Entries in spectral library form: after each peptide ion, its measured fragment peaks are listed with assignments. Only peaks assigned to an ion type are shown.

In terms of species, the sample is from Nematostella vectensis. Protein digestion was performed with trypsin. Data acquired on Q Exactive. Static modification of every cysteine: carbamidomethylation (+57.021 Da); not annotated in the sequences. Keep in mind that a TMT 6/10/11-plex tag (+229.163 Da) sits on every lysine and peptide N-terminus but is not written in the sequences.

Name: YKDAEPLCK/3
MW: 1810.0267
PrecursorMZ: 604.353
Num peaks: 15
136.075 5 imm Y
230.169 100 tag ion
376.274 35 y1
393.232 4 b1
536.304 24 y2
649.388 8 y3
746.440 46 y4
865.515 70 b3
936.551 16 b4
946.518 14 y6
1037.600 30 a5
1065.594 49 b5
1162.647 13 b6
1275.730 8 b7
1418.805 4 y8
Posterior probability: 90%

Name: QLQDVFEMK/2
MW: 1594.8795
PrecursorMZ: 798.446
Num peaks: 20
101.071 9 imm Q
120.081 10 imm F
230.169 100 tag ion
330.232 13 a1
358.227 32 b1
376.274 34 y1
471.312 15 b2
507.315 21 y2
599.369 10 b3
636.355 9 y3
714.396 31 b4
783.423 20 y4
813.464 13 b5
882.491 15 y5
960.529 9 b6
997.518 7 y6
1089.572 12 b7
1125.574 7 y7
1220.616 5 b8
1238.660 14 y8
Posterior probability: 99%

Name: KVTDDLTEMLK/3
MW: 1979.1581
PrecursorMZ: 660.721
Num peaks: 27
102.054 5 imm E
230.167 31 tag ion
231.095 3 int. TE
294.214 6 b1++
376.271 36 y1
394.270 4 b3++
489.354 21 y2
587.421 3 b1
620.393 20 y3
658.492 5 a2
686.487 4 b2
731.422 3 y4-H2O
749.433 14 y4
850.479 14 y5
902.560 32 b4
963.564 10 y6
1017.585 100 b5
1078.587 7 y7
1130.666 17 b6
1203.716 3 a7
1213.704 8 b7-H2O
1231.714 17 b7
1332.759 5 a8
1342.743 9 b8-H2O
1360.755 29 b8
1491.791 10 b9
1604.876 3 b10
Posterior probability: 99%

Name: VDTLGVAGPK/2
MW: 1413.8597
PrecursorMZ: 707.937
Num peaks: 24
230.169 100 tag ion
301.242 24 a1
329.237 23 b1
376.274 15 y1
444.264 60 b2
473.327 37 y2
517.316 6 a3
530.348 53 y3
545.311 27 b3
601.385 48 y4
630.401 7 a4
640.385 3 b4-H2O
658.395 20 b4
698.929 12 precursor-H2O++
700.453 10 y5
715.416 39 b5
757.474 37 y6
786.488 15 a6
814.483 39 b6
870.556 12 y7
885.521 31 b7
942.542 18 b8
971.605 24 y8
1086.631 20 y9
Posterior probability: 99%

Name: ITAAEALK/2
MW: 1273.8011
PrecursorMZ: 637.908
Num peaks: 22
230.169 100 tag ion
315.258 25 a1
343.253 31 b1
376.274 38 y1
416.306 2 a2
444.300 16 b2
487.342 3 a3
489.358 15 y2
515.337 14 b3
558.379 3 a4
560.394 18 y3
586.373 13 b4
628.900 8 precursor-H2O++
687.420 3 a5
689.435 10 y4
715.415 21 b5
760.472 12 y5
786.452 18 b6
831.510 12 y6
899.535 10 b7
914.547 2 y7-H2O
932.557 32 y7
Posterior probability: 90%
Next best: LTAAEALK 10%